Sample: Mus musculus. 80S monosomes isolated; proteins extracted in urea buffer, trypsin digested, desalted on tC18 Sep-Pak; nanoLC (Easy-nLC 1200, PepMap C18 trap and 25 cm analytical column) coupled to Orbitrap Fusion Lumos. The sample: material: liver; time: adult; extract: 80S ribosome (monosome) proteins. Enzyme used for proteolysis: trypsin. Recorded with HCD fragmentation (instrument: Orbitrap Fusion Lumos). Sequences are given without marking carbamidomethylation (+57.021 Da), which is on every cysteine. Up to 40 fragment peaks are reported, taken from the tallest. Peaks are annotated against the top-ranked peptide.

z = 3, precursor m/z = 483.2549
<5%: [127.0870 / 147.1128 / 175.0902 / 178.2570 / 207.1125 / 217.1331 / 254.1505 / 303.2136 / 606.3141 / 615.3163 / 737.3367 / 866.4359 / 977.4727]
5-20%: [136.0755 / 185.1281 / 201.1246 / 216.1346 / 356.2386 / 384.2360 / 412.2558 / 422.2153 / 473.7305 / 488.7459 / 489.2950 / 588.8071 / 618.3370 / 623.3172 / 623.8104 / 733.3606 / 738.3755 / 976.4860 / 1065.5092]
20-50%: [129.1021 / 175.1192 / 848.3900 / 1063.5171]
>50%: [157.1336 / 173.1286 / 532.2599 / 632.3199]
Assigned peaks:
ion	m/z
y1	175.1192
y2	303.2136
y3	489.2950
y4	618.3370
y5	733.3606
y6	848.3900
y7	976.4860
y7++	488.7459
y8	1063.5171
y8++	532.2599
y9++	588.8071
y10++	632.3199
b2	185.1281
y10-H2O++	623.3172
y10-NH3++	623.8104
b3-H2O	254.1505
a2	157.1336
internal IS-CO	173.1286
internal IS	201.1246
internal SK	216.1346
Top candidate: AISISKDDEWKR
Certainty: almost certain
Could also be: none found
Molecular formula: C63H102N18O21
Precursor mass error: -2.6 ppm
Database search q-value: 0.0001
Protein: Cytochrome P450 3A11 (Cyp3a11, Q64459)
Location: 117-128